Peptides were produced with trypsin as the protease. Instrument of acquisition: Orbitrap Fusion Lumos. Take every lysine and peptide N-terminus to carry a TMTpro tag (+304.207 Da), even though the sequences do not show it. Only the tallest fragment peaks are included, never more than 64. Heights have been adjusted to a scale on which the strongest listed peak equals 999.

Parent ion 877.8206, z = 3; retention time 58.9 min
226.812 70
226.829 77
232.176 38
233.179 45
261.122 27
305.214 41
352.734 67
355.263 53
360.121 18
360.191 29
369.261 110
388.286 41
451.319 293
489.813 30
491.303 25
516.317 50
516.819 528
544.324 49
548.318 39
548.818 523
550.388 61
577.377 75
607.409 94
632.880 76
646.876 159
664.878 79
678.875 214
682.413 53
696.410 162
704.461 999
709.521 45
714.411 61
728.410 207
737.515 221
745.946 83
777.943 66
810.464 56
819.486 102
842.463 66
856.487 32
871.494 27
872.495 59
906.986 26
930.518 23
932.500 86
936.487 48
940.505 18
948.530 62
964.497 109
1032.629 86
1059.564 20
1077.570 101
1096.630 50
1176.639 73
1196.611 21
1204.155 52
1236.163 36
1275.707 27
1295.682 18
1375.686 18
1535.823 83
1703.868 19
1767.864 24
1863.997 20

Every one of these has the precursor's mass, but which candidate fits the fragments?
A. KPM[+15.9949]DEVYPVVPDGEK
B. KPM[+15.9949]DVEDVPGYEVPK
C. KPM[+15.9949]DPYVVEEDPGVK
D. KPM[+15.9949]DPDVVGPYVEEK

Candidate C: KPM[+15.9949]DPYVVEEDPGVK. b and y ions matched in the spectrum: 9 for A, 7 for B, 22 for C and 7 for D.

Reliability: 99%
Peak labels: 704.461 (y_4); 548.818 (b_4++); 451.319 (y_1); 737.515 (b_1); 678.875 (b_6++); 728.410 (b_7++); 369.261 (b_1++); 964.497 (b_11++); 819.486 (y_5); 1077.570 (y_7); 607.409 (y_3); 1032.629 (b_4-CH4SO); 1535.823 (y_11); 1176.639 (y_8); 352.734 (y_4++); 777.943 (b_8++); 842.463 (b_9++); 948.530 (y_6); 550.388 (y_2); 1096.630 (b_4); 709.521 (a_1); 305.214 (tag ion); 856.487 (parent-CH4SO+++); 360.191 (int PYV); 261.122 (int PY); 1275.707 (y_9); 906.986 (b_10++); 491.303 (b_3++); 930.518 (y_6-H2O); 1059.564 (y_7-H2O); 1863.997 (b_11-CH4SO); 360.121 (int PM[+15.9949]D)